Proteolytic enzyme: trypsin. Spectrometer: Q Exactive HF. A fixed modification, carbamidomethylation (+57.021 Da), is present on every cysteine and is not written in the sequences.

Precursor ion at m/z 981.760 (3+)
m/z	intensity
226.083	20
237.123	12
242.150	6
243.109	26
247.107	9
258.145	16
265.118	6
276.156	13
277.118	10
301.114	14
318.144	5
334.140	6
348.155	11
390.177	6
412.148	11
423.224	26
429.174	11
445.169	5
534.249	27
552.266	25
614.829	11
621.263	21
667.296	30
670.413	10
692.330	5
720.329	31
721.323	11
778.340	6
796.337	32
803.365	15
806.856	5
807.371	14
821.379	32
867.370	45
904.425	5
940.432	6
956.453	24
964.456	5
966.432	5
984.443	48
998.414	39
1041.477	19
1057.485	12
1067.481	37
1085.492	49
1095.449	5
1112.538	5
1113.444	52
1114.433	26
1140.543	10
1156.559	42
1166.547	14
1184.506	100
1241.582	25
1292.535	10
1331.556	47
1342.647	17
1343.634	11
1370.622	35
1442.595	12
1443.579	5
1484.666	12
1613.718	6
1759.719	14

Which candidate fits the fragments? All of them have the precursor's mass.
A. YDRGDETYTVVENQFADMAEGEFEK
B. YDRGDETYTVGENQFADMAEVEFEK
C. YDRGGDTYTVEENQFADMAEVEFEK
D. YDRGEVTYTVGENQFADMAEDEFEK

YDRGEVTYTVGENQFADMAEDEFEK, listed as D.

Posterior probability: 0.99
Ions assigned: 276.156 is y2 | 423.224 is y3 | 552.266 is y4 | 667.296 is y5 | 796.337 is y6 | 867.370 is y7 | 998.414 is y8 | 1113.444 is y9 | 1331.556 is y11 | 1759.719 is y15 | 621.263 is b5 | 720.329 is b6 | 821.379 is b7 | 984.443 is b8 | 1085.492 is b9 | 1241.582 is b11 | 1370.622 is b12 | 1484.666 is b13 | 258.145 is y2-18 | 803.365 is b7-18 | 966.432 is b8-18 | 1067.481 is b9-18 | 1166.547 is b10-18 | 956.453 is a8 | 237.123 is int. TY-28 | 243.109 is int. NQ | 247.107 is int. TY-18 | 265.118 is int. TY | 277.118 is int. EF | 301.114 is int. GEN | 334.140 is int. FAD | 390.177 is int. NQF | 429.174 is int. GENQ